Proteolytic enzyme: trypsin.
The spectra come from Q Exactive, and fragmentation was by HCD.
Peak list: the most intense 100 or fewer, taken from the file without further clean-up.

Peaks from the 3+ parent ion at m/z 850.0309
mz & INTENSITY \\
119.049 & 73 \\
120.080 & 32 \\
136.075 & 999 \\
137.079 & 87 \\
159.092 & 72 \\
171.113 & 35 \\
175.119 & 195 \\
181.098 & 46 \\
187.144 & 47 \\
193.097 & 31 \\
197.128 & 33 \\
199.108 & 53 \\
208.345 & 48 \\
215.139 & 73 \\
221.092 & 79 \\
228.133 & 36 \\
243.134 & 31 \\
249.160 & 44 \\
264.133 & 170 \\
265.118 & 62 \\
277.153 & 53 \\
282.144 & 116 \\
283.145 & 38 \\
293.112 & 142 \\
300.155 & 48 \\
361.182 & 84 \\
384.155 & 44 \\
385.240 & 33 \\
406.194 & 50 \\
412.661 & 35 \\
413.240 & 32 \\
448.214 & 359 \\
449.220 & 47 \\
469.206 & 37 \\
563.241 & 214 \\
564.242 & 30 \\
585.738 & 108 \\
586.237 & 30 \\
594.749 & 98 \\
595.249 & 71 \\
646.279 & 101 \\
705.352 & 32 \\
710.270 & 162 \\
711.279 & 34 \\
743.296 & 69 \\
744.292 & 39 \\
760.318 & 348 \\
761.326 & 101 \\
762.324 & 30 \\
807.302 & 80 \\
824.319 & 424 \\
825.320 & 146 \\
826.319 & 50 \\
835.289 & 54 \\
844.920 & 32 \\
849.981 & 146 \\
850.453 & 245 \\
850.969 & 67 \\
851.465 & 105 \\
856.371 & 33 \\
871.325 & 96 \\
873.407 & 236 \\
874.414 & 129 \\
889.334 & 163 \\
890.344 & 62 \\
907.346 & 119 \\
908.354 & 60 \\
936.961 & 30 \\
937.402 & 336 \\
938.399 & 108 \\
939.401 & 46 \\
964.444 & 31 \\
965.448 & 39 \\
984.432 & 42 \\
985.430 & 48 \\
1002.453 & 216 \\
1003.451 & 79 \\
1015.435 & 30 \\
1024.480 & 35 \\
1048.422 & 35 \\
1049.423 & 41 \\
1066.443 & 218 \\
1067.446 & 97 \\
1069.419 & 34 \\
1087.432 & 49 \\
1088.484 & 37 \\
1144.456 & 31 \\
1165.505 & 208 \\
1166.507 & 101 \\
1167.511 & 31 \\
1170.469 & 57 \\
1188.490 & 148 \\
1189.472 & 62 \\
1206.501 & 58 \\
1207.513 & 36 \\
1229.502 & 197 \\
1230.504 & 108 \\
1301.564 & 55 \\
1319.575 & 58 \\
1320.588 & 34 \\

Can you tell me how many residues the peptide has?
Residue count: 22.

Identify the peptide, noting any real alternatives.
1) YGYSSM[+15.9949]TTPTTLYELNM[+15.9949]DSGER - confident, 99%

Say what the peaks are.
136.075 imm. Y, 137.079 imm. Y M+1, 171.113 internal TP-CO, 175.119 y1, 181.098 y3++, 187.144 internal TL-CO, 193.097 a2, 197.128 internal TL-H2O, 199.108 internal TP, 215.139 internal TL, 221.092 b2, 228.133 internal LN, 243.134 internal EL, 249.160 internal LY-CO, 265.118 internal YE-CO, 277.153 internal LY, 282.144 internal TTP-H2O, 283.145 internal TTP-H2O M+1, 293.112 internal YE, 300.155 internal TTP, 361.182 y3, 384.155 b3, 406.194 internal LYE, 412.661 y7++, 413.240 internal PTTL, 448.214 y4, 449.220 y4 M+1, 469.206 y8++, 563.241 y5, 564.242 y5 M+1, 646.279 y6-CH4SO, 710.270 y6, 711.279 y6 M+1, 760.318 y7-CH4SO, 761.326 y7-CH4SO M+1, 762.324 y7-CH4SO M+2, 807.302 y7-NH3, 824.319 y7, 825.320 y7 M+1, 826.319 y7 M+2, 873.407 y8-CH4SO, 874.414 y8-CH4SO M+1, 889.334 b8-H2O, 890.344 b8-H2O M+1, 907.346 b8, 908.354 b8 M+1, 937.402 y8, 938.399 y8 M+1, 939.401 y8 M+2, 1002.453 y9-CH4SO, 1003.451 y9-CH4SO M+1, 1048.422 y9-H2O, 1049.423 y9-NH3, 1066.443 y9, 1067.446 y9 M+1, 1087.432 b10-H2O, 1165.505 y10-CH4SO, 1166.507 y10-CH4SO M+1, 1167.511 y10-CH4SO M+2, 1188.490 b11-H2O, 1206.501 b11, 1207.513 b11 M+1, 1229.502 y10, 1230.504 y10 M+1, 1301.564 b12-H2O, 1319.575 b12, 1320.588 b12 M+1